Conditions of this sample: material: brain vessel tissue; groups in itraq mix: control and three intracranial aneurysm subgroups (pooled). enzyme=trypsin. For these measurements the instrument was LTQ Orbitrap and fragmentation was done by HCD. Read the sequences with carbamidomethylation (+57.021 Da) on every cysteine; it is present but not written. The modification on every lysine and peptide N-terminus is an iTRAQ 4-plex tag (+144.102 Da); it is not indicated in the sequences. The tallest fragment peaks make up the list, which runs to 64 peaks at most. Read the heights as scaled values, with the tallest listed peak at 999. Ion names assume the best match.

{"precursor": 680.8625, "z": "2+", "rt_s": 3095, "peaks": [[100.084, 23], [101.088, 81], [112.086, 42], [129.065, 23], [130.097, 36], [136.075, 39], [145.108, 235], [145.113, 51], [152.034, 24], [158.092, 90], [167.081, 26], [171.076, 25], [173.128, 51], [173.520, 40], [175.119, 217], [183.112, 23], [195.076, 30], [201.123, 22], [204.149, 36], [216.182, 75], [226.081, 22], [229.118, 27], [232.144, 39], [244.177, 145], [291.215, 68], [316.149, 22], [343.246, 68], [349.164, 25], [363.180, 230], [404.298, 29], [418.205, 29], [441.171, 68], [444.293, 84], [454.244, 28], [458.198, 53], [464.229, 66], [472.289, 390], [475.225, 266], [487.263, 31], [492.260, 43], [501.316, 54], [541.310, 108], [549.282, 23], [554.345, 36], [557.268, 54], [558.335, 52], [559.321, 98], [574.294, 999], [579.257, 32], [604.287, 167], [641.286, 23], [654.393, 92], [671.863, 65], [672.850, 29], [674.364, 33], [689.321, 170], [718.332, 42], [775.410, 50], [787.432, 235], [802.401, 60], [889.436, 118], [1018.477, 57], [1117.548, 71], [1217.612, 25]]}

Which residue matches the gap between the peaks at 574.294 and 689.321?
Observed 115.027, residue mass 115.027, matched to aspartate (D).

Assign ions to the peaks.
y5+	574.294
b3+	472.289
y4+	475.225
tag ion	145.108
b6+	787.432
y1+	175.119
y6+	689.321
b1+	244.177
y8+	889.436
b4-H2O+	541.310
b4+	559.321
b5-H2O+	654.393
y1-NH3+	158.092
a3+	444.293
a1+	216.182
y10+	1117.548
b2+	343.246
parent-H2O++	671.863
y7+	802.401
y9+	1018.477
y5-NH3+	557.268
y4-NH3+	458.198
internal SL-CO	173.128
imm(R-NH3)	112.086
y3+	418.205
internal VE	229.118
internal SL-H2O	183.112
internal VES	316.149
internal SL	201.123

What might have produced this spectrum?
VVESLDVGQDR
ID confidence: almost certain, 99%

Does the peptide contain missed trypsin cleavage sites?
Count: 0.

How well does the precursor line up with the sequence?
The error is -0.8 ppm relative to the theoretical m/z of 680.8631.

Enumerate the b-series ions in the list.
b1, b2, b3, b4 and b6.

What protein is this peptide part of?
Collagen alpha-3(VI) chain (COL6A3, P12111), residues 1054 to 1064.